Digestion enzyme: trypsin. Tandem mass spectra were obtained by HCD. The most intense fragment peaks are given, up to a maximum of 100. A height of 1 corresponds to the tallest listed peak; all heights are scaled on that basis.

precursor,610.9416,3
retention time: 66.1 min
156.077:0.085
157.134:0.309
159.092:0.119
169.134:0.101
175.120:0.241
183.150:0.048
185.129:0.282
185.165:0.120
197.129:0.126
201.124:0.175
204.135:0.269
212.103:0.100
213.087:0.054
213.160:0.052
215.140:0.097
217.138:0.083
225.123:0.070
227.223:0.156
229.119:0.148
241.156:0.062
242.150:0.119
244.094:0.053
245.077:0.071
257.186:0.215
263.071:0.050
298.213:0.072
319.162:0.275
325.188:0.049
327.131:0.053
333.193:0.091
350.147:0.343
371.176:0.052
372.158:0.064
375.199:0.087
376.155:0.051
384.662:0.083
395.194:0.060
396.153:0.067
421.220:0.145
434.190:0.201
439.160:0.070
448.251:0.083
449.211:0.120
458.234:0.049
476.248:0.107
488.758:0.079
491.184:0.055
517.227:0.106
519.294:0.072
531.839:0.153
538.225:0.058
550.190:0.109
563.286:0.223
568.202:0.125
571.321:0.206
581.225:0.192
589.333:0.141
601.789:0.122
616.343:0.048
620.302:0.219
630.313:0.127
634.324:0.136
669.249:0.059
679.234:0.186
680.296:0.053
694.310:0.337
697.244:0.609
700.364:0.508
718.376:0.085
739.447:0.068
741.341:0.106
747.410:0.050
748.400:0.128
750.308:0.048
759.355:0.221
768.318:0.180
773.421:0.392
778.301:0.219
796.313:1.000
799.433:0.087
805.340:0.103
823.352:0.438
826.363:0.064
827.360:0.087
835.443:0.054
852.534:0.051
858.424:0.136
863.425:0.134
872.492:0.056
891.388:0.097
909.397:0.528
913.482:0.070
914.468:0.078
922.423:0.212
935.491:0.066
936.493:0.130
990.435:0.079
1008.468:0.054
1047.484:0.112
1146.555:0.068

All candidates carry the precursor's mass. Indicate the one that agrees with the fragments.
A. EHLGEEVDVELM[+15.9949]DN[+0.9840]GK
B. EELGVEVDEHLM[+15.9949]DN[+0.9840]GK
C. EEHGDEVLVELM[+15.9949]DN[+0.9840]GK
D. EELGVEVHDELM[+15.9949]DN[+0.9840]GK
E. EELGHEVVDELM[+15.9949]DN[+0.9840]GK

Best fit: C

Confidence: 0.99
Matched peaks: y2 (204.135) | y3 (319.162) | internal-LM[+15.9949]D (376.155) | b3 (396.153) | y4 (434.190) | internal-EHGD (439.160) | internal-LM[+15.9949]DN[+0.9840] (491.184) | y5-CH4SO (517.227) | b5-H2O (550.190) | b5 (568.202) | y5 (581.225) | y6-CH4SO (630.313) | a6 (669.249) | b6-H2O (679.234) | y6 (694.310) | b6 (697.244) | y7-CH4SO (759.355) | a7 (768.318) | b7-H2O (778.301) | b7 (796.313) | y7-H2O (805.340) | y7 (823.352) | y8-CH4SO (858.424) | b8-H2O (891.388) | b8 (909.397) | y8 (922.423) | b9 (1008.468)